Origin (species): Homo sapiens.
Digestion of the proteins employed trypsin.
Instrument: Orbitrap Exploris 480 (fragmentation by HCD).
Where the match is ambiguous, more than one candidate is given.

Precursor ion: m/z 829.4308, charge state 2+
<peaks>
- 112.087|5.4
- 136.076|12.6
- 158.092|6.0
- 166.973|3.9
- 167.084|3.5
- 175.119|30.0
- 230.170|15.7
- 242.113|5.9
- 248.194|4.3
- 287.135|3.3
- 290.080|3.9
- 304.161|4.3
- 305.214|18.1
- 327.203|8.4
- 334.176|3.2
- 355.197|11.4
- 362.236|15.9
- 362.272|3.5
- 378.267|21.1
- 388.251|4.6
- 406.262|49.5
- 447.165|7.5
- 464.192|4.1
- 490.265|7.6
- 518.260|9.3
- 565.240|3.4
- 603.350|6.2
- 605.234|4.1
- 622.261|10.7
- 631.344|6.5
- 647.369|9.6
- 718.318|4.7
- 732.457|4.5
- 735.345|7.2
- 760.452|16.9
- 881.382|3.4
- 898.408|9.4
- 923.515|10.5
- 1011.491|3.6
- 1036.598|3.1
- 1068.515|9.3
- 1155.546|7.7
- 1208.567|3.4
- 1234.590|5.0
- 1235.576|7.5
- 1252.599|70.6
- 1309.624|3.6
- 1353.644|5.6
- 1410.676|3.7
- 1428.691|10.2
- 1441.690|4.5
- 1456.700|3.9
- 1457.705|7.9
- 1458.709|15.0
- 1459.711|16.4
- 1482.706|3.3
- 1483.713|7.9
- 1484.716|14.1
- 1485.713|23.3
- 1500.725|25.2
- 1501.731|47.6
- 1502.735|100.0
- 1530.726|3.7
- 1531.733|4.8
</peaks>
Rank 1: (tmtpro)-TPSGLYLGTC(cam)ER 99%
PTMs: a TMTpro tag on the N-terminus and carbamidomethylation on C10
Monoisotopic mass: 1656.8466 Da
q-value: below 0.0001
Source protein: Basement membrane-specific heparan sulfate proteoglycan core protein (HSPG2, P98160)
Residues: 1147-1158
Species: Homo sapiens
Order not shown by the fragments: none
Fragment matches: y11 (1252.599); b1 (406.262); y1 (175.119); a1 (378.267); whole tag (305.214); b5 (760.452); imm Y (136.076); internal-PSGL (355.197); y5 (622.261); b6 (923.515); b4 (647.369); y7 (898.408); y9 (1068.515); internal-PSGLY (518.260); y10 (1155.546); y11-NH3 (1235.576); y3-NH3 (447.165); y6 (735.345); internal-PSGLYL (631.344); y1-NH3 (158.092); internal-PSG (242.113); imm R-NH3 (112.087); y11-H2O (1234.590); y6-NH3 (718.318); a5 (732.457); y2 (304.161); y3 (464.192); y5-NH3 (605.234); internal-C(cam)E (290.080); y8 (1011.491); y7-NH3 (881.382); y4 (565.240); y2-NH3 (287.135); internal-GLY (334.176); b7 (1036.598)